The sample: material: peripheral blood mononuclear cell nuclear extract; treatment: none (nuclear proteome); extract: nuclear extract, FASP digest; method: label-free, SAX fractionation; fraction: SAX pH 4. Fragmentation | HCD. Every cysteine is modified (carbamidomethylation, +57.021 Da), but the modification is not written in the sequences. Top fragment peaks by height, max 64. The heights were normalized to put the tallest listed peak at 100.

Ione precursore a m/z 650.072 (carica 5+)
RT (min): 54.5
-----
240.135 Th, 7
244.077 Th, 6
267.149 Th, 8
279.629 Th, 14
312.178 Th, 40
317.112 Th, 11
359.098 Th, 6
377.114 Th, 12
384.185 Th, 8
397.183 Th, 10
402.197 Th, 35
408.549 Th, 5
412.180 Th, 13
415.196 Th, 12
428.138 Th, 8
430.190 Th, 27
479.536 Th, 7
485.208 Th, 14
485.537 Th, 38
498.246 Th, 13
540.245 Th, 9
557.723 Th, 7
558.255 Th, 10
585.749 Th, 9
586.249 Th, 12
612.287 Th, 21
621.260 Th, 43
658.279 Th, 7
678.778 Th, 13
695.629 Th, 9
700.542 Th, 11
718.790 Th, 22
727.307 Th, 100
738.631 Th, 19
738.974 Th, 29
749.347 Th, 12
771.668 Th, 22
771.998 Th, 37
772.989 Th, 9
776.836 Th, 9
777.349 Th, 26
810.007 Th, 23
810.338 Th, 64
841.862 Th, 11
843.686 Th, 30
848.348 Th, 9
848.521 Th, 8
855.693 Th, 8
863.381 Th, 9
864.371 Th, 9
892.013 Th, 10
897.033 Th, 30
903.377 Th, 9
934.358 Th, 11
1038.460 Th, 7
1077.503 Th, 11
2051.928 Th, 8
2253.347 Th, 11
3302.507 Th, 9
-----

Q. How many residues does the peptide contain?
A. 28 residues long.

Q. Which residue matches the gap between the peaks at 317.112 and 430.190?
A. Taking the difference yields 113.078, in agreement with leucine or isoleucine (L/I), residue mass 113.084.

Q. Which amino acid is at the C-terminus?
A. R (arginine).

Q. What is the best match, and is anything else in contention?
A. SGN[Deamidated]GIQCTDVDECKEVPDACFNHNGEHR 99%

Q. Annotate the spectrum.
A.
* 727.307 = y12(2+)
* 810.338 = y20(3+) isotope
* 621.260 = y10(2+)
* 312.178 = y2
* 771.998 = y19(3+) isotope
* 402.197 = a5
* 897.033 = y22(3+)
* 843.686 = y21(3+)
* 430.190 = b5
* 810.007 = y20(3+)
* 718.790 = y12-17(2+)
* 771.668 = y19(3+)
* 612.287 = y5
* 738.631 = y18(3+)
* 485.208 = y12(3+)
* 498.246 = y4
* 678.778 = y11(2+)
* 412.180 = b5-18
* 586.249 = y9(2+) isotope
* 749.347 = y6
* 377.114 = int CTD
* 934.358 = b9
* 317.112 = b4
* 558.255 = b6
* 585.749 = y9(2+)
* 540.245 = b6-18
* 776.836 = y13(2+)
* 863.381 = y7

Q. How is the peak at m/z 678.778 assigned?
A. The signal at m/z 678.778 is annotated y11(2+): the last 11 residues (DACFNHNGEHR), charge 2+.

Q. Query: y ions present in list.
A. y2, y4, y5, y6, y7, y9, y10, y11, y12, y13, y18, y19, y20, y21 and y22.